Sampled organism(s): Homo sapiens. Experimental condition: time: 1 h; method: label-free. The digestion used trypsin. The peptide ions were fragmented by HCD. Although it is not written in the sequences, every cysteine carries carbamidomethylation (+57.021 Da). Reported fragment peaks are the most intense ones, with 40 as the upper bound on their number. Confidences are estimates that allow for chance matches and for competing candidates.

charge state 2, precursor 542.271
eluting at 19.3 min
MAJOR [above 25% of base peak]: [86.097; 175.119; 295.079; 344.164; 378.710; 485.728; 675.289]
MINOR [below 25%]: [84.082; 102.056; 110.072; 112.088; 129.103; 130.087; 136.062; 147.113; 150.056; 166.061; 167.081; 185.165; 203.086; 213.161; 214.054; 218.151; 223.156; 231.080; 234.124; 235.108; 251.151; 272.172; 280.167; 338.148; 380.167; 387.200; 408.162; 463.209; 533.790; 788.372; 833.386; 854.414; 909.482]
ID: LHDELEEAK
Confidence in the match: very high, 99%
Competing matches: -
Modifications: none
Elemental formula: C46H74N12O18
Monoisotopic mass: 1082.5244 Da
Bonds covered: 4 of 8
Source protein: Eukaryotic translation initiation factor 4 gamma 3 (EIF4G3, O43432)
Organism: Homo sapiens
Measured neutral mass: 1082.527 Da
Matched peaks: y1 at 147.113, y2 at 218.151, y7 at 833.386, y8(2+) at 485.728, b2 at 251.151, y1-H2O at 129.103, y1-NH3 at 130.087, a2 at 223.156, immonium K-NH3 at 84.082, immonium L/I at 86.097, immonium E at 102.056, immonium H at 110.072
Further peaks fit a co-eluting peptide: M(ox)M(ox)IPDCQR (2+, m/z 541.73): y1 at 175.119, b2 at 295.079, b3 at 408.162, y3 at 463.209, y5 at 675.289, y6 at 788.372